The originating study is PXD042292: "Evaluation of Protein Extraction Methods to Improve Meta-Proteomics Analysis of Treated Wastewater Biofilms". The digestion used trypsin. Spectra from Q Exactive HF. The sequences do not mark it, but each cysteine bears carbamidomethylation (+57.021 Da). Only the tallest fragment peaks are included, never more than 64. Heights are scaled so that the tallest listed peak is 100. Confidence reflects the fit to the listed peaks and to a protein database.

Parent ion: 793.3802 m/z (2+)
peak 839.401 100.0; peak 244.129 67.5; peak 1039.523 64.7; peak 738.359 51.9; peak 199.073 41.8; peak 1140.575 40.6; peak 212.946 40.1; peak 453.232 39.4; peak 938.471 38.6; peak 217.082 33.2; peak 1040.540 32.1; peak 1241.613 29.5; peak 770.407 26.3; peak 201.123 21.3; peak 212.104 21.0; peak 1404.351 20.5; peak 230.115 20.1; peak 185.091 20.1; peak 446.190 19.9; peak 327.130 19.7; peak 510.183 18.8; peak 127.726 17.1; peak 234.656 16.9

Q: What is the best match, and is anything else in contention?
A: DTQTTTVTGVEMFR 99%

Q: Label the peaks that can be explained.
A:
199.073 → b2-H2O
201.123 → internal-TV
212.104 → internal-TQ-H2O
217.082 → b2
230.115 → internal-TQ
327.130 → b3-H2O
446.190 → b4
453.232 → y3
738.359 → y6
839.401 → y7
938.471 → y8
1039.523 → y9
1140.575 → y10
1241.613 → y11

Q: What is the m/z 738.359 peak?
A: The peak at m/z 738.359 is y6: the last 6 residues (GVEMFR), charge 1+.

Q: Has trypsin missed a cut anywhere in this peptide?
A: None.